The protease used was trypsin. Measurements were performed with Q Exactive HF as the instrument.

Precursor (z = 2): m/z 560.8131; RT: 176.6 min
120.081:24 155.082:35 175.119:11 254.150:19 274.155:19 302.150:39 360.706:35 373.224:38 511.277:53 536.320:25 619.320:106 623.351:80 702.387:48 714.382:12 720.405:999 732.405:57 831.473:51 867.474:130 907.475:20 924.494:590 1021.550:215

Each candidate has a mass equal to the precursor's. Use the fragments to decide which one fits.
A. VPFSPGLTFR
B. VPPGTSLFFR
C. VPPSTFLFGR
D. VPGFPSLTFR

Pick D, VPGFPSLTFR. Ion types: b and y; matched: 5 for A, 4 for B, 4 for C and 10 for D.

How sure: 0.99
Fragment matches: y1+ = 175.119; y4+ = 536.320; y5+ = 623.351; y6+ = 720.405; y6++ = 360.706; y7+ = 867.474; y8+ = 924.494; y9+ = 1021.550; y9++ = 511.277; b3+ = 254.150; y8-NH3+ = 907.475; internal PG = 155.082; internal PGF = 302.150; immonium F = 120.081